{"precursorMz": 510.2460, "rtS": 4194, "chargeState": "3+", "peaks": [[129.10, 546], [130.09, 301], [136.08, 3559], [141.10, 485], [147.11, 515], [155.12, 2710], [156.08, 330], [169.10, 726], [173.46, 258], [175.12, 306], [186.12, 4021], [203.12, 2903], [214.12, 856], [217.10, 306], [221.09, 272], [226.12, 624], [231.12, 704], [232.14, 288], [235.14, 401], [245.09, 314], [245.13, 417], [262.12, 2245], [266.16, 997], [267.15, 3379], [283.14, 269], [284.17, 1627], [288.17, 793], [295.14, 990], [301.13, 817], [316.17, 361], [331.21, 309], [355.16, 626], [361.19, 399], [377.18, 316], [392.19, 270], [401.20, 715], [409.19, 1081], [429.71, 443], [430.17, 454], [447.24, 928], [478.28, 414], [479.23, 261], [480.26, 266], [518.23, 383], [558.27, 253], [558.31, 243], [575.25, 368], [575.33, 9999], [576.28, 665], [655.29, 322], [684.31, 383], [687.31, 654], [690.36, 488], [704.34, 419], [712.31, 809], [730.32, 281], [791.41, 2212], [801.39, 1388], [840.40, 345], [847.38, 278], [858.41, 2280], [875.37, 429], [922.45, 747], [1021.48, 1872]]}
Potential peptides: {"FFNVYGPQEYHK": "secure"}
Modifications: none
Chemical formula: C74H97N17O19
Intensity explained: 41%
Cleavages seen: 10 of 11
Organism: Fusobacterium nucleatum
Stretches of unproven order: none
Peaks accounted for: y1 = 147.11 | y2 = 284.17 | y3 = 447.24 | y4 = 576.28 | y5 = 704.34 | y6 = 801.39 | y6(2+) = 401.20 | y7 = 858.41 | y7(2+) = 429.71 | y8 = 1021.48 | b2 = 295.14 | b3 = 409.19 | y1-H2O = 129.10 | y1-NH3 = 130.09 | y2-H2O = 266.16 | y4-H2O = 558.27 | y5-NH3 = 687.31 | y6-H2O(2+) = 392.19 | y7-H2O = 840.40 | a2 = 267.15 | internal GPQ = 283.14 | internal PQE = 355.16 | internal FNV = 361.19 | internal NVY = 377.18 | internal EYH = 430.17 | internal PQEY = 518.23 | internal PQEYH = 655.29 | imm Y = 136.08

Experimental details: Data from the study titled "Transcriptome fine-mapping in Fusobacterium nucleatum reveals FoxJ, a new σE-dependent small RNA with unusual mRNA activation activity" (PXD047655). Sample source (organism): Fusobacterium nucleatum subsp. nucleatum ATCC 23726. Digestion protease: trypsin. Setup: Orbitrap Fusion, HCD.